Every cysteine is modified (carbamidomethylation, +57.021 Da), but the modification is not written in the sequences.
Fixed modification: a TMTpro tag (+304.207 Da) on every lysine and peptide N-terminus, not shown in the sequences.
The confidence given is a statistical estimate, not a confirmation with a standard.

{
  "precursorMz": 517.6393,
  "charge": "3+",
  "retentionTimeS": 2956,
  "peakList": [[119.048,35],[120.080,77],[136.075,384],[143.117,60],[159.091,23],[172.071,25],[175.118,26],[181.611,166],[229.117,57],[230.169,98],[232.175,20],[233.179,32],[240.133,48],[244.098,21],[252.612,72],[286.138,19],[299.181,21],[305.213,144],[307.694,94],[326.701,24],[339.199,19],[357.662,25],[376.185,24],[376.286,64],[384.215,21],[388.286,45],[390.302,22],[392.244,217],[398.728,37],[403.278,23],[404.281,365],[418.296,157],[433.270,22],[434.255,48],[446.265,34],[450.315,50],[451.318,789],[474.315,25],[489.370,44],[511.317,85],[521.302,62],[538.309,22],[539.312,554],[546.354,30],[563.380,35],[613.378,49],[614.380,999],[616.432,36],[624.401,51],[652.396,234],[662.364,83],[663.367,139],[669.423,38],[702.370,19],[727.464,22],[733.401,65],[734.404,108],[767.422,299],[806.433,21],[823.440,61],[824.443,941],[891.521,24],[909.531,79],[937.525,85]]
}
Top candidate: SFLDGIYK 99%
Modifications: only the fixed ones | Calculated mass: 1549.9001 Da | Intensity explained: 69% | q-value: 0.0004 | Protein: Myotubularin-related protein 12 (MTMR12, Q9C0I1) | Order not shown by the fragments: none
Assigned peaks: 451.318 y(1) +K; 614.380 y(2) +Y; 307.694 y(2)^2; 727.464 y(3) +I; 392.244 b(1) +S; 539.312 b(2) +F; 652.396 b(3) +L; 767.422 b(4) +D; 824.443 b(5) +G; 937.525 b(6) +I; 299.181 y(2)-NH3^2; 521.302 b(2)-H2O; 806.433 b(5)-H2O; 511.317 a(2); 624.401 a(3); 909.531 a(6); 229.117 LD internal; 286.138 LDG internal; 376.185 FLD internal; 120.080 immonium F; 136.075 immonium Y; 305.213 intact tag

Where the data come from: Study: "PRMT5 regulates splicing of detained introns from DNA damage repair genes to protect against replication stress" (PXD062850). Species: Homo sapiens. Experimental condition: material: Merkel cell carcinoma cells. The proteins underwent trypsin digestion. Spectra from Orbitrap Eclipse, fragmentation method HCD.